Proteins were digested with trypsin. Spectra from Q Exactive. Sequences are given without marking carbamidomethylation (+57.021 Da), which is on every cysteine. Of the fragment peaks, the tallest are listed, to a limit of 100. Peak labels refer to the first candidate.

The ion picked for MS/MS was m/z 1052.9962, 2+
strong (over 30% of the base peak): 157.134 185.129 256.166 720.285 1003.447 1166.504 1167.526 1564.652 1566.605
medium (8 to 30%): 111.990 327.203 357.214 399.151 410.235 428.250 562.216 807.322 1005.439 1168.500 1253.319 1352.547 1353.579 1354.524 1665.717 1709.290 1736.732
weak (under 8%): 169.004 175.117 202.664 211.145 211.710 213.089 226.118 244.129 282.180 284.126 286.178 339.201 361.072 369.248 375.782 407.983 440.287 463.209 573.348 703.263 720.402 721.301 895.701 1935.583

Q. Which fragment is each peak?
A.
* 175.117 = y1 +R
* 463.209 = y4 +GAC
* 720.285 = y6 +PC
* 807.322 = y7 +S
* 1003.447 = y9 +PV
* 1166.504 = y10 +Y
* 1352.547 = y12 +AD
* 1564.652 = y14 +PD
* 1665.717 = y15 +T
* 1736.732 = y16 +A
* 185.129 = b2 +AL
* 256.166 = b3 +A
* 369.248 = b4 +I
* 440.287 = b5 +A
* 703.263 = y6-NH3
* 157.134 = a2
* 213.089 = internal PD
* 284.126 = internal PDA
* 286.178 = internal IAT
* 357.214 = internal AIAT
* 399.151 = internal PDAD
* 562.216 = internal PDADY

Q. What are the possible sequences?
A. {"ALAIATPDADYPVSPCGACR": "near certain, 99%"}

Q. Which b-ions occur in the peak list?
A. b2, b3, b4 and b5.

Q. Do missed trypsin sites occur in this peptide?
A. None present.

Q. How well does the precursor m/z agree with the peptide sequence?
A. The computed m/z is 1052.9932; the error is therefore +2.9 ppm.